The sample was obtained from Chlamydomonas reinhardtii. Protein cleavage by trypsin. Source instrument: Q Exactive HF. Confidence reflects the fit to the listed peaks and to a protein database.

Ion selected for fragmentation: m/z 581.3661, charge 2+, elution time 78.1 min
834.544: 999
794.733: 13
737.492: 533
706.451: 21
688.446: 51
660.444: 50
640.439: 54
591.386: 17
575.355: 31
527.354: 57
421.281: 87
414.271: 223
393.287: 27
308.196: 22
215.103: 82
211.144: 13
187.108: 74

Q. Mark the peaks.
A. y4 = 414.271 | y5 = 527.354 | y6 = 640.439 | y7 = 737.492 | y8 = 834.544 | b2 = 215.103 | a2 = 187.108 | int(LP) = 211.144 | int(LPP) = 308.196 | int(LPPL) = 421.281 | int(PPLLPG) = 575.355 | int(PLLPGL) = 591.386

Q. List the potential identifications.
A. DVLPPLLPGLK, firm

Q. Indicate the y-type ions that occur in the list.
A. y4, y5, y6, y7 and y8.